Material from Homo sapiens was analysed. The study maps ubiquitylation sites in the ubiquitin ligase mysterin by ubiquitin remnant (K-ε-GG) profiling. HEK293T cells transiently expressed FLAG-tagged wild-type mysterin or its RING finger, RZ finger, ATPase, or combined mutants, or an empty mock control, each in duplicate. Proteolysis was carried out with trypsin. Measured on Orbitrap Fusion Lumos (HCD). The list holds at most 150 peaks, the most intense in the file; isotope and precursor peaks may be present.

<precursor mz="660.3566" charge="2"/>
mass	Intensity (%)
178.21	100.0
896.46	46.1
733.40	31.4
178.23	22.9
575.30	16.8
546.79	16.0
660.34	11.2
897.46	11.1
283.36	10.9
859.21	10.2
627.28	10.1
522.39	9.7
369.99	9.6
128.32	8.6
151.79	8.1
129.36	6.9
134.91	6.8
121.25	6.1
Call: GIGPVYSSK(gg)AAR [90%]
Modifications: a diglycine remnant of ubiquitin on K9 | Molecular formula: C57H94N18O18 | Mass error: -0.5 ppm | Cleavages seen: 4 of 11 | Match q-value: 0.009 | Protein match: Adenylosuccinate synthetase isozyme 2 (ADSS2, P30520) | Location: 165-176 | Taxon: Homo sapiens | Precursor neutral mass: 1318.699 Da
Annotation:
546.79 → y9^2
575.30 → y10^2
733.40 → y6
896.46 → y7
897.46 → y7 isotope